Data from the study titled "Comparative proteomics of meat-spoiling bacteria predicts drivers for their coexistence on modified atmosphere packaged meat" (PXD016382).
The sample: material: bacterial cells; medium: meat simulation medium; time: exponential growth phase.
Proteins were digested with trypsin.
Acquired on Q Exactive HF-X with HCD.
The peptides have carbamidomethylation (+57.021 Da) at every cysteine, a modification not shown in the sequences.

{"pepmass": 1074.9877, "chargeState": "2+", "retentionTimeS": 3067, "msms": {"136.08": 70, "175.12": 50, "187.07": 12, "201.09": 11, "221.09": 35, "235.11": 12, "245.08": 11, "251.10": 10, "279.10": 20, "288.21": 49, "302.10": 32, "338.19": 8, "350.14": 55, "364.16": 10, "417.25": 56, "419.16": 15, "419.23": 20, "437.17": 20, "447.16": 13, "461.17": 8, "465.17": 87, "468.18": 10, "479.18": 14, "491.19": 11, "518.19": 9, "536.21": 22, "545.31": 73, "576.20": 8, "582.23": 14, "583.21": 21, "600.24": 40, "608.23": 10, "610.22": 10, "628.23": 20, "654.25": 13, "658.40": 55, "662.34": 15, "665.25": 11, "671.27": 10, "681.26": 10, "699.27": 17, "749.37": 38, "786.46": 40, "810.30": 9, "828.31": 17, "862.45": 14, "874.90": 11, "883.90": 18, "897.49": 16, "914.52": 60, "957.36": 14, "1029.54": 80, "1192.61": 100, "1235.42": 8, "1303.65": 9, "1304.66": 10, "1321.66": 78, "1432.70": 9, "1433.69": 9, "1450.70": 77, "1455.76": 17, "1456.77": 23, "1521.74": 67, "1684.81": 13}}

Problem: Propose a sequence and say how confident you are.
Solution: YGEDYAEEYDQQLQELR
Confidence: high

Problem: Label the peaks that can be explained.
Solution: 136.08 is Y immonium, 175.12 is y(1), 187.07 is int(GE), 201.09 is int(AE), 221.09 is b(2), 235.11 is int(YA), 245.08 is int(ED), 251.10 is int(DY-28), 279.10 is int(DY), 288.21 is y(2), 302.10 is int(GED), 350.14 is b(3), 364.16 is int(YAE), 417.25 is y(3), 437.17 is a(4), 447.16 is b(4)-18, 465.17 is b(4), 479.18 is int(EDYA), 536.21 is int(EYDQ), 545.31 is y(4), 600.24 is a(5), 610.22 is b(5)-18, 628.23 is b(5), 658.40 is y(5), 681.26 is b(6)-18, 699.27 is b(6), 786.46 is y(6), 810.30 is b(7)-18, 828.31 is b(7), 897.49 is y(7)-17, 914.52 is y(7), 957.36 is b(8), 1029.54 is y(8), 1192.61 is y(9), 1303.65 is y(10)-18, 1304.66 is y(10)-18 isotope, 1321.66 is y(10), 1432.70 is y(11)-18, 1450.70 is y(11), 1521.74 is y(12), 1684.81 is y(13)

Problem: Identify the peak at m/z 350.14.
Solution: Peak at m/z 350.14, assigned b(3): the first 3 residues (YGE), charge 1+.

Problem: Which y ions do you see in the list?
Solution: y1, y2, y3, y4, y5, y6, y7, y8, y9, y10, y11, y12 and y13.

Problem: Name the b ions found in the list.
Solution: b2, b3, b4, b5, b6, b7 and b8.